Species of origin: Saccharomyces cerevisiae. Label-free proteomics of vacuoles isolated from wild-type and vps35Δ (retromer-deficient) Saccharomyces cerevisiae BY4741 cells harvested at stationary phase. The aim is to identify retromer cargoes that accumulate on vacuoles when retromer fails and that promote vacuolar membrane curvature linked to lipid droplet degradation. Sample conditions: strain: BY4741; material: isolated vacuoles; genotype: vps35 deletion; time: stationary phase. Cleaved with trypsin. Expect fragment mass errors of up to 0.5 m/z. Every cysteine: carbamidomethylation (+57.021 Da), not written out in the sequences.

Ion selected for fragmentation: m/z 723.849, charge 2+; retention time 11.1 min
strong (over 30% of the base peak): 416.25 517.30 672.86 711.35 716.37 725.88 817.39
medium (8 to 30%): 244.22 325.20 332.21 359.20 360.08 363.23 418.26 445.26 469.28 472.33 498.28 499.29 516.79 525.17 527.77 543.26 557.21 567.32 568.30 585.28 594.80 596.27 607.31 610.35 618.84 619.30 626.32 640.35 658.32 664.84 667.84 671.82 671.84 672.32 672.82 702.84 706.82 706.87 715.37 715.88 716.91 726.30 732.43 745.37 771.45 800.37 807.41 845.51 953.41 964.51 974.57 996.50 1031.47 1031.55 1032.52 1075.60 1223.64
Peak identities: 416.25 y4 | 817.39 b7 | 517.30 y5 | 716.37 b6 | 244.22 b2 | 499.29 y5-H2O | 800.37 b7-NH3 | 359.20 b3 | 1031.47 b9 | 585.28 b5-H2O
Best hit: KDDDEITITPGDK
Conf.: 95%
Monoisotopic mass: 1445.6886 Da
Share of listed intensity explained: 26%
Bond coverage: 6 of 12
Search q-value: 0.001
From protein: Protein BZZ1 (BZZ1, P38822)
Organism: Saccharomyces cerevisiae
Precursor neutral mass: 1445.683 Da
Peptide ends: one end was not made by the enzyme
Order taken from the database: K1-D2, D4-I6, P10-K13